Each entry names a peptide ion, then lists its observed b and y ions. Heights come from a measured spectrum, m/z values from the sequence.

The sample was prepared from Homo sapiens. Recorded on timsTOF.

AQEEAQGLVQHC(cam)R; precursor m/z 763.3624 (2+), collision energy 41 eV
329.15; 100.0 = b3 | 335.15; 57.4 = y2 | 458.19; 34.4 = b4 | 472.21; 47.5 = y3 | 529.23; 72.9 = b5
600.27; 33.6 = y4 | 657.28; 29.5 = b6 | 699.34; 27.9 = y5 | 714.31; 38.5 = b7 | 812.42; 91.0 = y6
827.39; 50.0 = b8 | 869.44; 37.7 = y7 | 997.50; 63.9 = y8 | 1068.54; 16.4 = y9 | 1197.58; 35.3 = y10
1326.62; 36.1 = y11

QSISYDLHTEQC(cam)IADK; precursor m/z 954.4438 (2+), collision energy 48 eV
262.14; 74.6 = y2 | 329.18; 100.0 = b3 | 333.18; 81.8 = y3 | 863.39; 47.3 = y7 | 964.44; 98.2 = y8

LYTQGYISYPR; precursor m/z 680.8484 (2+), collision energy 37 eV
378.20; 88.4 = b3 | 435.24; 21.3 = y3 | 506.26; 49.8 = b4 | 522.27; 44.0 = y4 | 563.28; 68.0 = b5
635.35; 31.1 = y5 | 798.41; 36.0 = y6 | 855.44; 100.0 = y7 | 983.49; 52.9 = y8 | 1084.54; 33.8 = y9

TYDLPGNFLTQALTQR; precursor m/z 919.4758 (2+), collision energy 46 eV
380.15; 81.0 = b3 | 493.23; 76.2 = b4 | 517.31; 42.8 = y4 | 588.35; 42.1 = y5 | 647.30; 61.1 = b6
716.40; 38.1 = y6 | 817.45; 100.0 = y7 | 930.54; 33.3 = y8 | 1077.61; 44.4 = y9 | 1345.72; 44.4 = y12

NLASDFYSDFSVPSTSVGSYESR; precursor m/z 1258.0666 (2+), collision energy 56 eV
386.20; 12.8 = b4 | 554.26; 63.8 = y4 | 648.30; 53.2 = b6 | 698.31; 21.3 = y6 | 797.38; 9.6 = y7
811.36; 74.5 = b7 | 884.41; 67.0 = y8 | 898.39; 100.0 = b8 | 985.46; 77.6 = y9 | 1013.42; 31.9 = b9
1072.49; 56.4 = y10 | 1160.49; 53.2 = b10 | 1169.54; 93.6 = y11 | 1268.61; 39.4 = y12 | 1346.59; 62.7 = b12

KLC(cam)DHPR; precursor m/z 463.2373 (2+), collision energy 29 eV
272.17; 100.0 = y2 | 409.23; 91.1 = y3 | 517.24; 16.1 = b4 | 524.26; 26.8 = y4 | 654.30; 31.2 = b5
684.29; 45.5 = y5 | 797.37; 59.8 = y6

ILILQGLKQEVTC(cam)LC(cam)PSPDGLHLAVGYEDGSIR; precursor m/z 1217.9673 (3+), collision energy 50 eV
432.26; 29.5 = y4 | 743.89; 100.0 = y14^2 | 879.60; 50.0 = b8 | 885.49; 44.9 = b15^2 | 896.41; 37.8 = y8
1078.53; 53.2 = y20^2

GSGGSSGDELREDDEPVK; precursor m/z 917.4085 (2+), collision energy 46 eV
343.23; 62.8 = y3 | 472.28; 22.1 = y4 | 587.30; 100.0 = y5 | 702.33; 59.3 = y6 | 831.37; 24.8 = y7
847.34; 54.0 = b10 | 987.47; 46.0 = y8 | 1003.44; 34.5 = b11

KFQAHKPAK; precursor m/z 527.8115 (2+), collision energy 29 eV
315.20; 100.0 = y3 | 443.30; 37.2 = y4 | 475.27; 60.7 = b4 | 580.36; 52.9 = y5 | 612.33; 59.7 = b5
651.39; 33.0 = y6 | 740.42; 44.5 = b6 | 779.45; 33.5 = y7 | 908.51; 38.7 = b8 | 926.52; 21.5 = y8